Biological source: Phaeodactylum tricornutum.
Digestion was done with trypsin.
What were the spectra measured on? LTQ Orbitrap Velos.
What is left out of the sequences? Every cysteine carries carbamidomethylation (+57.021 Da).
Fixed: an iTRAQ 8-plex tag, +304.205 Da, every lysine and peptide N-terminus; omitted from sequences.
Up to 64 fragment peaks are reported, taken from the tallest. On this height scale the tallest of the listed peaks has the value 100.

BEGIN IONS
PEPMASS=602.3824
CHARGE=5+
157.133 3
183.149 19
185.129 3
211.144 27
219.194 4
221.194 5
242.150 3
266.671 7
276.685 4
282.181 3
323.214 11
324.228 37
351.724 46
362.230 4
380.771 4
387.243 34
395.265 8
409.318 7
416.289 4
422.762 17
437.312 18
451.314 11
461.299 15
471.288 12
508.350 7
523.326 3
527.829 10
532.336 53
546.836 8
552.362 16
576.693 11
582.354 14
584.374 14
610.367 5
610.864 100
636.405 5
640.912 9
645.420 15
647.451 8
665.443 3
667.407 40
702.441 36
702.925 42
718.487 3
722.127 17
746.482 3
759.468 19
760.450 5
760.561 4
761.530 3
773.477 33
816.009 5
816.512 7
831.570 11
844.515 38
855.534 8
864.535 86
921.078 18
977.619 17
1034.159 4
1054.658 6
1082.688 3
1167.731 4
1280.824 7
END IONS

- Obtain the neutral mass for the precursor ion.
  In daltons, 3006.876, from (m/z − 1.00728) × 5.

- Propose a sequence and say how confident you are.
  GVALGAAPLLLPLLALGAGRDVLTK, confident

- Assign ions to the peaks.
  610.864	y9^2+
864.535	y14^2+
532.336	b3
702.925	y11^2+
667.407	y10^2+
844.515	b7
324.228	int. PLL
702.441	b5
773.477	b6
211.144	int. PL
183.149	int. PL-CO
759.468	y12^2+
437.312	int. PLLL
921.078	y15^2+
722.127	y18^3+
977.619	y16^2+
552.362	y2
645.420	b4
461.299	b2
582.354	y8^2+
451.314	y1
576.693	y14^3+
395.265	int. APLL
855.534	y14-H2O^2+
647.451	int. PLLLPL
546.836	y7^2+
508.350	int. PLLAL
816.512	y13^2+ 13C
1280.824	b11
1054.658	b9
816.009	y13^2+
276.685	y2^2+
1167.731	b10
1034.159	y17^2+
362.230	b1
185.129	int. AL
1082.688	y18^2+
242.150	int. ALG
157.133	int. AL-CO
665.443	y3
282.181	int. APL

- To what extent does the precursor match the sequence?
  Calc. m/z 602.3829, error -0.9 ppm.

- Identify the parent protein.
  Uncharacterized protein (PTTT1_LOCUS9473, A0A8J9SXT2), residues 189 to 213.

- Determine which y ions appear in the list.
  y1, y2, y3, y7, y8, y9, y10, y11, y12, y13, y14, y15, y16, y17 and y18.

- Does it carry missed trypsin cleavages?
  Missed cleavages: 1; C-terminal to R20.